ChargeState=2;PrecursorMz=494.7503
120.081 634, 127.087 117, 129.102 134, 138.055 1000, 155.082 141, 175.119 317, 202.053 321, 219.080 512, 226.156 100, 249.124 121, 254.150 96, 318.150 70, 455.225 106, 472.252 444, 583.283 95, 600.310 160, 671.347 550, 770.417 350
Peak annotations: 175.119 -> y1 +R, 472.252 -> y4 +PAE, 600.310 -> y5 +Q, 671.347 -> y6 +A, 770.417 -> y7 +V, 219.080 -> b2 +AM[Oxidation], 318.150 -> b3 +V, 455.225 -> y4-NH3, 583.283 -> y5-NH3, 155.082 -> b2-CH4SO, 254.150 -> b3-CH4SO
Interpretation: AM[Oxidation]VAQPAER (prob. 0.99)
Modifications: oxidation on M2
Chemical formula: C40H69N13O14S
Error: +5.3 ppm
Explained intensity: 54%
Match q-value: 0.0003
Species: Equus caballus
Observed mass: 987.486 Da
Order not shown by the fragments: A1-M2, P6-E8

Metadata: Sample organism: Equus caballus. The enzyme used for digestion was trypsin. MS instrument: Q Exactive.